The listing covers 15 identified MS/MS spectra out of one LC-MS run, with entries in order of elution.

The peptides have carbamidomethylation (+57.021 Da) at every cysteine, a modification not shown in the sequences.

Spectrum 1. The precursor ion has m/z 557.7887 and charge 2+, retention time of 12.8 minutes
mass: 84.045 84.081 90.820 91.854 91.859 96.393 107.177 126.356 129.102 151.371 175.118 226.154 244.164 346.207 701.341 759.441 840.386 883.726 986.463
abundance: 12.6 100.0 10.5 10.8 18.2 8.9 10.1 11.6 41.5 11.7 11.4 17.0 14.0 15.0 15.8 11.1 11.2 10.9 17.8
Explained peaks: 84.05 -> immonium E-H2O, 84.08 -> immonium K-NH3, 129.10 -> y1-H2O, 226.15 -> b2, 346.21 -> y3, 701.34 -> y6, 986.46 -> y9
Suggested sequence: KPSTPEEAQK, probability 0.90
Share of listed intensity explained: 61%
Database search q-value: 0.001
From protein: Ribosome assembly protein 4 (RSA4, P25382)
Location: 345-354

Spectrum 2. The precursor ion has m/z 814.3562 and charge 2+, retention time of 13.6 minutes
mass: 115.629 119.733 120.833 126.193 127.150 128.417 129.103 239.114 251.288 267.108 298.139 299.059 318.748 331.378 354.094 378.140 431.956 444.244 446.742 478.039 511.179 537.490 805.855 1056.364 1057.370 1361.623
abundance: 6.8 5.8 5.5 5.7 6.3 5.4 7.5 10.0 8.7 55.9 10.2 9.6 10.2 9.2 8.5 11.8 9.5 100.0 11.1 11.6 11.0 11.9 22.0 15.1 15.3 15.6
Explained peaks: 129.10 -> y1-H2O, 239.11 -> a2, 267.11 -> b2, 298.14 -> internal PAE, 378.14 -> b3-H2O, 444.24 -> y4, 511.18 -> b4, 805.86 -> p-NH3^2+, 1056.36 -> b9, 1057.37 -> b9 isotope, 1361.62 -> y12
Suggested sequence: HEEDEEESAKPAEK, probability 0.90
Share of listed intensity explained: 69%
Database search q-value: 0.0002
From protein: FK506-binding protein 4 (FPR4, Q06205)
Location: 245-258

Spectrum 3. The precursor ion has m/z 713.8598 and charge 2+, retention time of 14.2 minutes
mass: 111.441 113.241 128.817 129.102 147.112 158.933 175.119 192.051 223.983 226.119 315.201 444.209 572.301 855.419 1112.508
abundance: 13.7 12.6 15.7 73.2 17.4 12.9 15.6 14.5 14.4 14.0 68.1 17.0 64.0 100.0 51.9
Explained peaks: 129.10 -> y1-H2O, 147.11 -> y1, 226.12 -> b2-H2O, 315.20 -> y3, 444.21 -> b4, 572.30 -> b5, 855.42 -> b8, 1112.51 -> b11
Suggested sequence: KDEAKPADDAAPAK, probability 0.90
Share of listed intensity explained: 80%
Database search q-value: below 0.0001
From protein: Elongation factor 1-gamma 2 (TEF4, P36008)
Location: 236-249

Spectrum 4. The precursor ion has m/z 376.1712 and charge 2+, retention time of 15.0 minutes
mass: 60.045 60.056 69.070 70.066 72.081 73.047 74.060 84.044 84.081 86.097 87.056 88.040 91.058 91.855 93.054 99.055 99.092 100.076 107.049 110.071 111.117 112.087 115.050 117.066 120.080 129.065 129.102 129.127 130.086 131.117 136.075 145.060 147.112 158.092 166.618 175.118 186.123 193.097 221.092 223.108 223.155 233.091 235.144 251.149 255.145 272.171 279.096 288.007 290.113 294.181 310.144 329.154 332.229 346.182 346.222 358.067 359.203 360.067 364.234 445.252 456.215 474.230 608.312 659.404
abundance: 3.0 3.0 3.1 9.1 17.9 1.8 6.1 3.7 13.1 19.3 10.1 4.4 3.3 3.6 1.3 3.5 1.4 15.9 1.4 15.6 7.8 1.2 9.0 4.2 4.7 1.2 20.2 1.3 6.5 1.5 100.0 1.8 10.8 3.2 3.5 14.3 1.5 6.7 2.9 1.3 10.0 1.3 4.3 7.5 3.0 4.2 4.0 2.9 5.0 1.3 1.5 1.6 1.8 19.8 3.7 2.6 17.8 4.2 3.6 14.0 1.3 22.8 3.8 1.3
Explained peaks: 60.05 -> immonium S, 70.07 -> immonium P, 87.06 -> a2, 88.04 -> immonium D, 112.09 -> immonium R-NH3, 115.05 -> b2, 136.08 -> immonium Y, 158.09 -> y1-NH3, 175.12 -> y1, 193.10 -> internal GY-CO, 221.09 -> internal GY, 255.15 -> y2-NH3, 272.17 -> y2, 279.10 -> internal YD, 310.14 -> y5-H2O^2+, 359.20 -> y3, 456.22 -> y4-H2O, 474.23 -> y4
Suggested sequence: GGYDSPR, probability 0.99
Share of listed intensity explained: 45%
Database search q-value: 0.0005
From protein: Serine/arginine (SR)-type shuttling mRNA binding protein NPL3 (NPL3, Q01560)

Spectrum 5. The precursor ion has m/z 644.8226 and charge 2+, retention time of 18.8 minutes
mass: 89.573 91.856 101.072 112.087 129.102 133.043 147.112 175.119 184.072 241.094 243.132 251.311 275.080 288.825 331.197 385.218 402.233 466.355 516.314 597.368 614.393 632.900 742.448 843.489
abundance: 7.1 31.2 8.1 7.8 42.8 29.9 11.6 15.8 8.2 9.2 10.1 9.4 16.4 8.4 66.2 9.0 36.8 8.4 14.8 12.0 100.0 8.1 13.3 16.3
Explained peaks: 112.09 -> immonium R-NH3, 129.10 -> y1-H2O, 133.04 -> immonium C(cam), 147.11 -> y1, 275.08 -> b3, 597.37 -> y5-NH3, 614.39 -> y5, 742.45 -> y6, 843.49 -> y7
Suggested sequence: GGCGNTQPTIRK, probability 0.90
Share of listed intensity explained: 50%
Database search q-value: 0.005
From protein: DNA-directed RNA polymerase II subunit RPB1 (RPO21, P04050)
Location: 165-176

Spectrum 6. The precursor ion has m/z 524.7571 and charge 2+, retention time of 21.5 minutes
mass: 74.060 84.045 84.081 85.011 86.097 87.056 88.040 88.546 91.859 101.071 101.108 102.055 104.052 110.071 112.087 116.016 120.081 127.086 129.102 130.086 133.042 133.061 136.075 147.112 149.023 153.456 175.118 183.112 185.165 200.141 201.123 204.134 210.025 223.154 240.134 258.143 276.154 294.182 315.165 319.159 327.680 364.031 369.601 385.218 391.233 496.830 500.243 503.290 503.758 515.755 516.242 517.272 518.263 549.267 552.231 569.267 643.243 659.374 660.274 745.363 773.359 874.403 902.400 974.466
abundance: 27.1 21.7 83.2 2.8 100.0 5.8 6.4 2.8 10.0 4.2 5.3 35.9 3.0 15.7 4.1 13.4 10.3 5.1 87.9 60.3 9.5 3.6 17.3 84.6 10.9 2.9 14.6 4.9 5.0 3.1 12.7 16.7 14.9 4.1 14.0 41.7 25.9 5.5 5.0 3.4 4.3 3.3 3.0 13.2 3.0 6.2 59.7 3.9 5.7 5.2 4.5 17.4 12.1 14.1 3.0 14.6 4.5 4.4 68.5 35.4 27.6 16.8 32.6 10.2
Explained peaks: 84.05 -> immonium E-H2O, 84.08 -> immonium K-NH3, 86.10 -> immonium L/I, 88.04 -> immonium D, 101.11 -> immonium K, 102.06 -> immonium E, 112.09 -> immonium R-NH3, 129.10 -> y1-H2O, 130.09 -> y1-NH3, 133.04 -> immonium C(cam), 147.11 -> y1, 258.14 -> y2-H2O, 276.15 -> y2, 385.22 -> b3, 500.24 -> b4, 515.76 -> p-H2O^2+, 516.24 -> p-NH3^2+, 549.27 -> y4, 643.24 -> b5-NH3, 660.27 -> b5, 745.36 -> a6, 773.36 -> b6, 874.40 -> a7, 902.40 -> b7
Suggested sequence: RVEDCIEK, probability 0.99
Share of listed intensity explained: 72%
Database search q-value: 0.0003
From protein: Chromatin structure-remodeling complex protein RSC8 (RSC8, P43609)
Location: 346-353

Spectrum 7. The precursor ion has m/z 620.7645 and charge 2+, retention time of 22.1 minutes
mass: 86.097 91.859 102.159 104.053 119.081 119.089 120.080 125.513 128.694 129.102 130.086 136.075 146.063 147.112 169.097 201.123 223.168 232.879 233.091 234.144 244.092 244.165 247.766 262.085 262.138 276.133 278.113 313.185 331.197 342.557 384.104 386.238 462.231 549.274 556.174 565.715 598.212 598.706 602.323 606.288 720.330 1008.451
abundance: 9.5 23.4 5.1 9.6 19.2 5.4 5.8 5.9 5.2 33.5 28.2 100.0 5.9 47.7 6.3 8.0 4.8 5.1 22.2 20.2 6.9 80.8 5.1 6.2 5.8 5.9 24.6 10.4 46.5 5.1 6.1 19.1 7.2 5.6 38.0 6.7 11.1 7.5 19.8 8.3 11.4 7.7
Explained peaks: 104.05 -> immonium M, 129.10 -> y1-H2O, 130.09 -> y1-NH3, 136.08 -> immonium Y, 147.11 -> y1, 234.14 -> y2, 244.09 -> internal NE, 278.11 -> b2, 313.19 -> y3-H2O, 331.20 -> y3, 462.23 -> y4, 549.27 -> y5, 606.29 -> y6, 720.33 -> y7
Suggested sequence: YNNENGSMPSK, probability 0.99
Share of listed intensity explained: 50%
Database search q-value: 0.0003
From protein: Methylenetetrahydrofolate reductase 1 (MET12, P46151)
Location: 379-389

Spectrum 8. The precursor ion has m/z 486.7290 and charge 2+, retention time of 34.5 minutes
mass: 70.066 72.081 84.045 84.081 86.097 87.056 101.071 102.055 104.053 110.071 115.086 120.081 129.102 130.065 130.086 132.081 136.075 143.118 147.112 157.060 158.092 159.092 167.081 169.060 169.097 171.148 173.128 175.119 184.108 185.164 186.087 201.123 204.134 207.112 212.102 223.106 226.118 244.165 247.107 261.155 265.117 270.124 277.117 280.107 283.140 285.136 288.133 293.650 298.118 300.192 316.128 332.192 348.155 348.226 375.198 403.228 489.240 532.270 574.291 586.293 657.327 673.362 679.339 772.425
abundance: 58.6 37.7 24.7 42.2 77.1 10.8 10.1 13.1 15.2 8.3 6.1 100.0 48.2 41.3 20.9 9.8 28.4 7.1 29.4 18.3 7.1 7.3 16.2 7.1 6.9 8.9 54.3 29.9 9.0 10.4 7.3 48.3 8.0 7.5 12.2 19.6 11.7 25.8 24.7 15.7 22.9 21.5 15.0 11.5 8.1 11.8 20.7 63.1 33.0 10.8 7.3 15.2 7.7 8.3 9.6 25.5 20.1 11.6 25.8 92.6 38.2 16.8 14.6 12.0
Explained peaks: 70.07 -> immonium P, 84.05 -> immonium E-H2O, 87.06 -> immonium N, 102.06 -> a1, 158.09 -> y1-NH3, 159.09 -> immonium W, 175.12 -> y1, 283.14 -> internal APN, 285.14 -> y5-NH3^2+, 288.13 -> a2, 293.65 -> y5^2+, 298.12 -> b2-H2O, 316.13 -> b2, 375.20 -> y3, 489.24 -> y4, 586.29 -> y5, 657.33 -> y6
Suggested sequence: EWAPNAER, probability 0.99
Share of listed intensity explained: 31%
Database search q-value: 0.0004
From protein: 1,4-alpha-glucan-branching enzyme (GLC3, P32775)
Location: 77-84

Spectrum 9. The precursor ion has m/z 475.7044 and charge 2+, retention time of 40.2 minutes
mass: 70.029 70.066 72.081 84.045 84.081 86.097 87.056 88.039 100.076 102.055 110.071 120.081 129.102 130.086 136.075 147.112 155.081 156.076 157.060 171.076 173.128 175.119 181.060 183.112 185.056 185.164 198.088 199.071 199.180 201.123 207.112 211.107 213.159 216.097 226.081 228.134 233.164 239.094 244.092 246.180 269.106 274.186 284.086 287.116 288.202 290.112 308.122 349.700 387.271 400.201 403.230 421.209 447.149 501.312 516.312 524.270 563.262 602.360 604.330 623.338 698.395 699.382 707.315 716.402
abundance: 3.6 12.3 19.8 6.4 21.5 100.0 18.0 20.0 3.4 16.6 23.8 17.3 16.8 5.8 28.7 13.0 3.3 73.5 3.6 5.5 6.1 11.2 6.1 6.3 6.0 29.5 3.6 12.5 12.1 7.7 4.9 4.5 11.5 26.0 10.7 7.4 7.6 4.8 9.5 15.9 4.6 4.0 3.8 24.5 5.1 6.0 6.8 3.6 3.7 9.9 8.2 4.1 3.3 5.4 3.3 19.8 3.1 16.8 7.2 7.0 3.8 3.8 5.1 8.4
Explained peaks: 84.05 -> immonium E-H2O, 86.10 -> immonium L/I, 87.06 -> a1, 102.06 -> immonium E, 110.07 -> immonium H, 136.08 -> immonium Y, 156.08 -> y1, 216.10 -> a2, 226.08 -> b2-H2O, 244.09 -> b2, 269.11 -> y2-H2O, 284.09 -> b3-NH3, 287.12 -> y2, 290.11 -> internal GSY-H2O, 308.12 -> internal GSY, 400.20 -> y3, 421.21 -> internal GSYL, 563.26 -> y4, 707.32 -> y6
Suggested sequence: NEGSYLMH, probability 0.99
Share of listed intensity explained: 48%
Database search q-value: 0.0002
From protein: Protein arginine N-methyltransferase 1 (HMT1, P38074)
Location: 341-348

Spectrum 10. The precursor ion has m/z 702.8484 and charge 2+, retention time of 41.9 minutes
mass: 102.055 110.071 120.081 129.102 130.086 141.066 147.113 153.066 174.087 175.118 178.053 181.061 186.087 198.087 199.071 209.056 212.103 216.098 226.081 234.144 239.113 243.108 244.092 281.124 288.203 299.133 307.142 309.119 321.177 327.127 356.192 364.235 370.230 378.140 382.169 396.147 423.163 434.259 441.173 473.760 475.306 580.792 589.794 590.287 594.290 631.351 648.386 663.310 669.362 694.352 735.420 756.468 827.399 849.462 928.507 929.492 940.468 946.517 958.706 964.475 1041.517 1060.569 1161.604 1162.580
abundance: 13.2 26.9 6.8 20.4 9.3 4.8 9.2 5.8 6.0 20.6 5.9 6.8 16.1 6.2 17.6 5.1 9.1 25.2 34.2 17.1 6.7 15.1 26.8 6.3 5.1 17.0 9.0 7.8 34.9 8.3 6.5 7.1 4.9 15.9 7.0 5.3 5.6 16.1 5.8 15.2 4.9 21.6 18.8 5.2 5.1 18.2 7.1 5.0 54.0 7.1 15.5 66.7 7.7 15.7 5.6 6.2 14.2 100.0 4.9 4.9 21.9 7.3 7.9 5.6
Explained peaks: 102.06 -> a1, 129.10 -> y1-H2O, 130.09 -> y1-NH3, 147.11 -> y1, 212.10 -> internal NP, 216.10 -> a2, 226.08 -> b2-H2O, 234.14 -> y2, 244.09 -> b2, 281.12 -> internal PNS-H2O, 299.13 -> internal PNS, 321.18 -> y3, 327.13 -> b3-H2O, 434.26 -> y4, 441.17 -> b4-H2O, 473.76 -> y9^2+, 648.39 -> y6, 735.42 -> y7, 849.46 -> y8, 928.51 -> y9-H2O, 929.49 -> y9-NH3, 946.52 -> y9, 1060.57 -> y10, 1161.60 -> y11
Suggested sequence: ENTNPNSTLLSSK, probability 0.99
Share of listed intensity explained: 47%
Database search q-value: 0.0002
From protein: Heat shock transcription factor (HSF1, P10961)
Location: 113-125

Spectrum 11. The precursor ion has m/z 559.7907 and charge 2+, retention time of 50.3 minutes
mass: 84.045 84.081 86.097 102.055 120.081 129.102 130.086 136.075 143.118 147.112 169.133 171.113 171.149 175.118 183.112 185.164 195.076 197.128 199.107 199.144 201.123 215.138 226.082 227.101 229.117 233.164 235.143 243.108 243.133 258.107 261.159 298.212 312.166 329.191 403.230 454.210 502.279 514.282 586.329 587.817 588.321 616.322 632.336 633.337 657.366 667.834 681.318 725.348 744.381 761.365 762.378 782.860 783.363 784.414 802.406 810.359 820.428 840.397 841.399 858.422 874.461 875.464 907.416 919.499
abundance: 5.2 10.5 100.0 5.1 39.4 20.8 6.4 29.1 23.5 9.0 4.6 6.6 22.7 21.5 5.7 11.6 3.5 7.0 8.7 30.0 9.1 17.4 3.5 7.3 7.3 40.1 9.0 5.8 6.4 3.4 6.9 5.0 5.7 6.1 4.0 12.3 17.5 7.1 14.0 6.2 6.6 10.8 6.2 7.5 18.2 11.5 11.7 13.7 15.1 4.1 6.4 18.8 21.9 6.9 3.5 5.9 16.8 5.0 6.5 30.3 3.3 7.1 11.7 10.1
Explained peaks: 84.05 -> immonium Q-NH3, 86.10 -> immonium L/I, 120.08 -> immonium F, 175.12 -> y1, 233.16 -> a2, 243.13 -> y4-NH3^2+, 261.16 -> b2, 502.28 -> y4, 616.32 -> y5, 744.38 -> y6, 841.40 -> y7-NH3, 858.42 -> y7
Suggested sequence: FINQNPVMR, probability 0.99
Share of listed intensity explained: 36%
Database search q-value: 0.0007
From protein: SED5-binding protein 3 (SFB3, P38810)
Location: 630-638

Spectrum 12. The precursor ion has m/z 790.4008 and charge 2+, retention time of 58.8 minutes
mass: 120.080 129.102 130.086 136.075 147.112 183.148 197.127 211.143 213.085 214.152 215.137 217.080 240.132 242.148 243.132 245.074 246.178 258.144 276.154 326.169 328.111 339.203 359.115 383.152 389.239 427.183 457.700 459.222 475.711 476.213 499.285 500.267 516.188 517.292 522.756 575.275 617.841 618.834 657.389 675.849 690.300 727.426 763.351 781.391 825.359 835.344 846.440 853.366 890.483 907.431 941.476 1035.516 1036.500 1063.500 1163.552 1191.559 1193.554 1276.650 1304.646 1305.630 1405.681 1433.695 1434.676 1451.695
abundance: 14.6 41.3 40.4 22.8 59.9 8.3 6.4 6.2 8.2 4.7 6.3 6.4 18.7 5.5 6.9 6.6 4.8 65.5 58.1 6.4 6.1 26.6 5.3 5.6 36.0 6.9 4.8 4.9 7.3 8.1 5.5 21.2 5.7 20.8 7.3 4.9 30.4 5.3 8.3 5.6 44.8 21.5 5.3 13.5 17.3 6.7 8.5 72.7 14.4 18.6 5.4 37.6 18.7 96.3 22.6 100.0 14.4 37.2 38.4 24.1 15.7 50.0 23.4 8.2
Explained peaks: 129.10 -> y1-H2O, 130.09 -> y1-NH3, 136.08 -> immonium Y, 147.11 -> y1, 183.15 -> internal PI-CO, 211.14 -> internal PI, 213.09 -> b2-H2O, 215.14 -> internal IE-CO, 217.08 -> internal TD, 242.15 -> internal IQ, 243.13 -> internal IE, 258.14 -> y2-H2O, 276.15 -> y2, 328.11 -> b3-H2O, 339.20 -> internal PIQ, 389.24 -> y3, 427.18 -> b7^2+, 475.71 -> b8^2+, 476.21 -> b8^2+ isotope, 499.29 -> y4-H2O, 500.27 -> y4-NH3, 516.19 -> b5-H2O, 517.29 -> y4, 617.84 -> y10^2+, 690.30 -> b6, 727.43 -> y6, 781.39 -> p-H2O^2+, 835.34 -> b7-H2O, 853.37 -> b7, 890.48 -> y7, 1063.50 -> b9, 1191.56 -> b10, 1276.65 -> a11, 1304.65 -> b11, 1405.68 -> a12, 1433.70 -> b12
Suggested sequence: (ac)-STDSTRYPIQIEK, probability 0.99
Share of listed intensity explained: 76%
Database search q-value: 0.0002
From protein: Glyoxalase I (GLO1, P50107)
Location: 2-14

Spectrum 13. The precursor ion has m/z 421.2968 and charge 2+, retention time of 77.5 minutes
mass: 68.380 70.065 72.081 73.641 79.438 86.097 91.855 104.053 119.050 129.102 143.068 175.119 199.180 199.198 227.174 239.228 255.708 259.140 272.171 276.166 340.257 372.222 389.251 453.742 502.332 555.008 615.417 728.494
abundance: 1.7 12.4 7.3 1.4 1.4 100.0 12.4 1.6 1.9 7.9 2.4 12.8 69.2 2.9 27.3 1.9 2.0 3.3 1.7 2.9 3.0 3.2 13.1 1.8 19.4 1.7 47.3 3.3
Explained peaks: 86.10 -> immonium L/I, 175.12 -> y1, 199.18 -> a2, 227.17 -> b2, 259.14 -> y2-NH3, 276.17 -> y2, 340.26 -> b3, 372.22 -> y3-NH3, 389.25 -> y3, 502.33 -> y4, 615.42 -> y5, 728.49 -> y6
Suggested sequence: LIILLTR, probability 0.99
Share of listed intensity explained: 83%
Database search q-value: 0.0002
From protein: A-factor-processing enzyme (STE23, Q06010)
Location: 648-654

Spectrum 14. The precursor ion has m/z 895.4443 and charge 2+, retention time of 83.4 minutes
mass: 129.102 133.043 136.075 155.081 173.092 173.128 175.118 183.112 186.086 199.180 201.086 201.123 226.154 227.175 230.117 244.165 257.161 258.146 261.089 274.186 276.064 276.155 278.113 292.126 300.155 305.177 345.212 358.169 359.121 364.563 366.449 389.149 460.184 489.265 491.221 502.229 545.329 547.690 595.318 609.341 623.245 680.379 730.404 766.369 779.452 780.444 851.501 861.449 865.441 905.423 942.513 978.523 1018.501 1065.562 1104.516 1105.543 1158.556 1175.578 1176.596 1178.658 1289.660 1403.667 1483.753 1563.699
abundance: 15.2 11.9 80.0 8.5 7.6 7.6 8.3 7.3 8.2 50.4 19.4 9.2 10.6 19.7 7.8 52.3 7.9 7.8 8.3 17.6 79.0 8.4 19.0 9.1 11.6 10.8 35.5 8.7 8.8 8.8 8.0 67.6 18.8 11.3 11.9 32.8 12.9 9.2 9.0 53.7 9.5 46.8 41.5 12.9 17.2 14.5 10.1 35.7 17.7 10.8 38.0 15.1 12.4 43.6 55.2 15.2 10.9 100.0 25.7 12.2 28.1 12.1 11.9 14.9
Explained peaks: 129.10 -> y1-H2O, 133.04 -> immonium C(cam), 199.18 -> a2, 226.15 -> y2-H2O, 227.18 -> b2, 244.17 -> y2, 300.16 -> internal DIA, 345.21 -> y3, 389.15 -> internal ICD, 460.18 -> internal CDIA, 502.23 -> b4, 545.33 -> y5, 730.40 -> y7, 861.45 -> y8, 1104.52 -> y10, 1158.56 -> y11-NH3, 1175.58 -> y11, 1403.67 -> y13, 1563.70 -> y14
Suggested sequence: LICDIANEMGQSLTPK, probability 0.99
Share of listed intensity explained: 43%
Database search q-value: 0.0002
From protein: DNA polymerase alpha catalytic subunit A (POL1, P13382)
Location: 695-710

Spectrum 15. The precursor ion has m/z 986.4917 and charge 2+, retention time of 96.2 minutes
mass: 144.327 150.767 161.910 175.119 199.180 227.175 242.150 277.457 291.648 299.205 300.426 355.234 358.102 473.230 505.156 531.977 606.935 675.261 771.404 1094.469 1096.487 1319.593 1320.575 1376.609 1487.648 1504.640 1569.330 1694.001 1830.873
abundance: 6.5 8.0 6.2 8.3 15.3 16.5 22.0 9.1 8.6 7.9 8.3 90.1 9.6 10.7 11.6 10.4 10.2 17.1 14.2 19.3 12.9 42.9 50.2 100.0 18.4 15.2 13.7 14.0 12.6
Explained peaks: 175.12 -> y1, 199.18 -> a2, 227.18 -> b2, 242.15 -> internal IQ, 355.23 -> b3, 1094.47 -> y8, 1319.59 -> y10, 1376.61 -> y11, 1487.65 -> y12-NH3
Suggested sequence: IIQLQGPQWMNEMVER, probability 0.90
Share of listed intensity explained: 56%
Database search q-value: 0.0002
From protein: Mediator of RNA polymerase II transcription subunit 31 (SOH1, P38633)
Location: 109-124

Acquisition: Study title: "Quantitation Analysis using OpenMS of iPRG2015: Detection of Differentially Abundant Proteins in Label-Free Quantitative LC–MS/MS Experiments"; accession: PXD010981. The sample analysed here came from Saccharomyces cerevisiae. Conditions of this sample: strain: S288c (ATCC 204508); material: tryptic digest of whole cells with spiked-in protein digests; spike-in mixture: sample 1. The proteins underwent trypsin digestion. These are HCD spectra acquired on Q Exactive.